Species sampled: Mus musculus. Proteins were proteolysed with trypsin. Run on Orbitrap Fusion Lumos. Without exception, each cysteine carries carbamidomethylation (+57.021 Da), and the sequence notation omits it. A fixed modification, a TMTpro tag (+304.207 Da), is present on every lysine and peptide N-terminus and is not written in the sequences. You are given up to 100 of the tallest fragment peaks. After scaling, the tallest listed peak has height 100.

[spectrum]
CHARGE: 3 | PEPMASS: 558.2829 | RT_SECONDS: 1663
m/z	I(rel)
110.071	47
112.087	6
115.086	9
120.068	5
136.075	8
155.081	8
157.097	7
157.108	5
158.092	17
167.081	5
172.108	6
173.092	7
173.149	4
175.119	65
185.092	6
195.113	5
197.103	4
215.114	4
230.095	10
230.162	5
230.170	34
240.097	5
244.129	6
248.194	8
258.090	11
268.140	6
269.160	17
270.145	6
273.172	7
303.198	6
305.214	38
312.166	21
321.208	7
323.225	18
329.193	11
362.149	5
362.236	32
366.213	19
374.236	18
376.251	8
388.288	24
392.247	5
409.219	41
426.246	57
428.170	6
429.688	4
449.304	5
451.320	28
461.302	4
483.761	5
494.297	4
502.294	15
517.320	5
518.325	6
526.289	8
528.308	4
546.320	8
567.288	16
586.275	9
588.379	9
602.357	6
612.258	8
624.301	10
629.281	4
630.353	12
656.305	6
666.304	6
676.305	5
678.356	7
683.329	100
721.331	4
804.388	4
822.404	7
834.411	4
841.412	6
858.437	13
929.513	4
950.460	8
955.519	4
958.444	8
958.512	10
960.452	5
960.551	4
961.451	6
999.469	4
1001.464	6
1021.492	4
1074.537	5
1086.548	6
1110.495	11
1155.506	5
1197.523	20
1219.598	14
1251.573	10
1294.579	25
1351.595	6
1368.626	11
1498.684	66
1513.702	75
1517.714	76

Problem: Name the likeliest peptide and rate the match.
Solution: GPSCQRPCPPGR - 0.99

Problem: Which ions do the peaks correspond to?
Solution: {"imm. R-NH3": 112.087, "y1-H2O": 157.108, "y1-NH3": 158.092, "y1": 175.119, "y2-NH3": 215.114, "tag ion": 305.214, "y3-NH3": 312.166, "y3": 329.193, "b1": 362.236, "y4-NH3": 409.219, "y4": 426.246, "a3": 518.325, "b3-H2O": 528.308, "b3": 546.320, "y5": 586.275, "b8++": 624.301, "int. PSCQR": 629.281, "y11++": 656.305, "y6-NH3": 666.304, "y6": 683.329, "y7-NH3": 822.404, "b5": 834.411, "y8-NH3": 950.460, "y9-NH3": 1110.495, "y10-NH3": 1197.523, "y11-NH3": 1294.579}

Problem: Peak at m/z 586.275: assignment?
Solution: The identity of the m/z 586.275 peak is y5: the last 5 residues (CPPGR), charge 1+.

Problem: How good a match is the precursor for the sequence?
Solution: The theoretical m/z is 558.2825, which gives an error of +0.6 ppm.